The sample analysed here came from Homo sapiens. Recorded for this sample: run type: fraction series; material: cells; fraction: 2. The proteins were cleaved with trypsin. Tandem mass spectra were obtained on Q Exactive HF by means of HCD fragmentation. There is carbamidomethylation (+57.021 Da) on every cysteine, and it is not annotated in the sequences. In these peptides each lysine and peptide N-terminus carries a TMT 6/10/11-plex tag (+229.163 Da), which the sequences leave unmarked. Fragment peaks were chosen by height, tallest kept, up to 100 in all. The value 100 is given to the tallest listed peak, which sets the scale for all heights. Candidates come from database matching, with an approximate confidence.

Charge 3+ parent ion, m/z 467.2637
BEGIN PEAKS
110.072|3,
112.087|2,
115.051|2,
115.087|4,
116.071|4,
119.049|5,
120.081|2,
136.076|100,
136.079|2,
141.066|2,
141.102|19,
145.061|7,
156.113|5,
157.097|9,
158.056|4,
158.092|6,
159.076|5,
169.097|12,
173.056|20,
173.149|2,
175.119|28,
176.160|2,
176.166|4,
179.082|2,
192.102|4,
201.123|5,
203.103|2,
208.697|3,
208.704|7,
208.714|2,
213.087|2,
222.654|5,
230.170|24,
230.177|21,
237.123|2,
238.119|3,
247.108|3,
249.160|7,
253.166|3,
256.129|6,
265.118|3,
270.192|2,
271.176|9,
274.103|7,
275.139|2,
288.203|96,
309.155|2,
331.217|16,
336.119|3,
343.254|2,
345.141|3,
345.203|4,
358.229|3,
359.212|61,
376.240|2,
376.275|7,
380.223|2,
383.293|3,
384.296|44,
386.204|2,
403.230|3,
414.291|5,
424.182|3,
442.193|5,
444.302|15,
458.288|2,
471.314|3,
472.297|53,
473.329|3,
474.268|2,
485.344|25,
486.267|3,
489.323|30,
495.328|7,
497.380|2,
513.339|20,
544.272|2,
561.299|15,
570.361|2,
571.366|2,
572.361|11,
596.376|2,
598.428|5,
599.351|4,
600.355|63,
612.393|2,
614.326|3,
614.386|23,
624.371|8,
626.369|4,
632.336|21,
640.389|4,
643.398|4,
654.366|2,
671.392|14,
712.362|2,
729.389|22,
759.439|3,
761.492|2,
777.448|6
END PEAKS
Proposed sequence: EIQAPASADIR (0.99)
Theoretical neutral mass: 1398.7670 Da
Share of listed intensity explained: 53%
Cleavages seen: 10 of 10
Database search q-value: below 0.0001
From protein: U3 small nucleolar RNA-interacting protein 2 (RRP9, O43818)
Residues: 130-140
Organism: Homo sapiens
Stretches of unproven order: none
What each peak is: 112.09 [imm. R-NH3]; 141.07 [int(AS-H2O)]; 141.10 [int(AP-CO)]; 158.09 [y1-NH3]; 159.08 [int(AS)]; 169.10 [int(AP)]; 175.12 [y1]; 230.17 [intact tag]; 238.12 [int(PAS-H2O)]; 256.13 [int(PAS)]; 270.19 [y2-H2O]; 271.18 [y2-NH3]; 274.10 [int(SAD)]; 288.20 [y2]; 331.22 [a1]; 345.14 [int(ASAD)]; 359.21 [b1]; 386.20 [y3-NH3]; 403.23 [y3]; 442.19 [int(PASAD)]; 444.30 [a2]; 472.30 [b2]; 474.27 [y4]; 544.27 [y5-NH3]; 561.30 [y5]; 572.36 [a3]; 600.36 [b3]; 614.33 [y6-H2O]; 632.34 [y6]; 643.40 [a4]; 654.37 [b4-NH3]; 671.39 [b4]; 712.36 [y7-NH3]; 729.39 [y7]